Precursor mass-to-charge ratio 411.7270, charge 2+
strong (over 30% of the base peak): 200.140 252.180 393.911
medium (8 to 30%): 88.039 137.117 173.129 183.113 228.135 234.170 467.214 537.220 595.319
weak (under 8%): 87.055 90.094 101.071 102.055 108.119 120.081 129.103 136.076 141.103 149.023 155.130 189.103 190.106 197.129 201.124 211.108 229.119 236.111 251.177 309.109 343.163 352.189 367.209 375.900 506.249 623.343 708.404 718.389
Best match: NLDIDPK(+8)
Confidence in the match: 0.99
Chemical formula: C29[13C]6H59N7[15N]2O13 | Calculated mass: 821.4374 Da | Backbone bonds with an ion: 5 of 6 | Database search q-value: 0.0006 | Protein: La-related protein 1 (LARP1, Q6PKG0) | Protein's organism: Homo sapiens | Neutral mass: 821.439 Da | Order not fixed by the main ion series: P6-K7
Identified fragments: 87.055 = a1, 88.039 = immonium D, 137.117 = y1-H2O, 200.140 = a2, 201.124 = int. LD-CO, 211.108 = b2-NH3, 228.135 = b2, 229.119 = int. LD, 234.170 = y2-H2O, 252.180 = y2, 343.163 = b3, 367.209 = y3, 595.319 = y5, 708.404 = y6

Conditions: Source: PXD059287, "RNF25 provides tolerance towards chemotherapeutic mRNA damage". Source species: Homo sapiens. SILAC HAP1 lysates (RIPA, 500 mM NaCl, sonication) pooled 1:1:1, acetone precipitated, trypsin digested; diGly antibody or TiO2 enrichment, SCX fractionation, StageTips; nanoLC C18 55 cm, DDA top15 HCD on Orbitrap. Recorded for this sample: strain: HAP1; material: cells; dose: 5 µM; time: 4 hours; extract: diGly (ubiquitin remnant) peptide enrichment. Proteins were digested with trypsin. Recorded with HCD fragmentation (instrument: Q Exactive Plus).